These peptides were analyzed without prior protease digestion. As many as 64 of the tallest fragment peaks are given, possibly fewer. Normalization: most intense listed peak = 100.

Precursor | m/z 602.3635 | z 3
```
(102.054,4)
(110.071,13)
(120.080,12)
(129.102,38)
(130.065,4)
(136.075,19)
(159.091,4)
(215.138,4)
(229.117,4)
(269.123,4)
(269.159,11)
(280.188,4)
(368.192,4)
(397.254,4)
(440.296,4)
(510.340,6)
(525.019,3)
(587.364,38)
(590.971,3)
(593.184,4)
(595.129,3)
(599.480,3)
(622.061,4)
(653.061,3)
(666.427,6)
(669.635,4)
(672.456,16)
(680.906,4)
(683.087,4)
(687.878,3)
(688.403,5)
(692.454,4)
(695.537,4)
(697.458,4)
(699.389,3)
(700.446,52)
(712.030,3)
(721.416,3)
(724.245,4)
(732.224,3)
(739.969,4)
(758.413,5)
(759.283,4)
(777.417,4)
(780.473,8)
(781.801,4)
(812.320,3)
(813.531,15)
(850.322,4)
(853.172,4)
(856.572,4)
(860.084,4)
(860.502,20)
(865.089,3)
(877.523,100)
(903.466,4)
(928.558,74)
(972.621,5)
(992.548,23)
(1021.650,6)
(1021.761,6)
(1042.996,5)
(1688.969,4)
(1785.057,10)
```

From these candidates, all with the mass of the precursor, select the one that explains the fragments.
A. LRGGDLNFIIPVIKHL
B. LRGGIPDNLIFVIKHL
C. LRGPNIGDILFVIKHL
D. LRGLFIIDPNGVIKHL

It's D: LRGLFIIDPNGVIKHL. b and y ions with a match: 3 for A, 3 for B, 3 for C and 12 for D.

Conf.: high, 99%
Fragment assignments: 110.071 imm. H, 120.080 imm. F, 229.117 int(ID), 269.123 int(PNG), 269.159 y2, 368.192 int(PNGV), 397.254 y3, 440.296 b4, 510.340 y4, 587.364 b5, 666.427 y6, 672.456 a6, 700.446 b6, 780.473 y7, 813.531 b7, 860.502 y8-NH3, 877.523 y8, 928.558 b8, 992.548 y9